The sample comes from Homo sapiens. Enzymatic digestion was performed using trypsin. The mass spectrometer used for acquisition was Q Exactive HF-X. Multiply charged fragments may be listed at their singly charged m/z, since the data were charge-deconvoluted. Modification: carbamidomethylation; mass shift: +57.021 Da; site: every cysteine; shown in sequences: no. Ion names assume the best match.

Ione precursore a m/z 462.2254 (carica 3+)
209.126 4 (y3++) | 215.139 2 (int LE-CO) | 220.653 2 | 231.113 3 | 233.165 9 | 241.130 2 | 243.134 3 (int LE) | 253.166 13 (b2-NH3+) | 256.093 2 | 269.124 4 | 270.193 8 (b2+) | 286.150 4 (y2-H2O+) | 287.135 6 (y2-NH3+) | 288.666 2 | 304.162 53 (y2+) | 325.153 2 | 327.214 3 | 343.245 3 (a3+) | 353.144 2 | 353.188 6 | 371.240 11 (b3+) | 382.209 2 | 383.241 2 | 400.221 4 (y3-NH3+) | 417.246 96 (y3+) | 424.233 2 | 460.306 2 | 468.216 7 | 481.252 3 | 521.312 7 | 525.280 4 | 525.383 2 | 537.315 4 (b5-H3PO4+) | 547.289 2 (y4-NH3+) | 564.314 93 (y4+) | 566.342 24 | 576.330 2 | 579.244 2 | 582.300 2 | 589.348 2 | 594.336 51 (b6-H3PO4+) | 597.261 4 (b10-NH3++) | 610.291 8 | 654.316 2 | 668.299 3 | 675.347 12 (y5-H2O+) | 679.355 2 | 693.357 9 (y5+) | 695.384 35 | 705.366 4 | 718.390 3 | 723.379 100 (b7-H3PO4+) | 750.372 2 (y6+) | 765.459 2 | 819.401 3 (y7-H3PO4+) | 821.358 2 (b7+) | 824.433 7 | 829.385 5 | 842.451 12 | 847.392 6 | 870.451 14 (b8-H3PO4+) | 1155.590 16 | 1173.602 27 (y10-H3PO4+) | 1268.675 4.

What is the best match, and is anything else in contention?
{"IRTPS(ph)GEFLER": "fairly confident"}

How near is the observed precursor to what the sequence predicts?
The calculated m/z equals 462.2255; accordingly, the error equals -0.3 ppm.

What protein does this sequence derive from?
FAS-associated factor 1 (FAF1, Q9UNN5), residues 578 to 588.

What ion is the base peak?
m/z 723.379 is labelled b7-H3PO4+, which refers to the first 7 residues (IRTPSGE), charge 1+ after loss of phosphoric acid.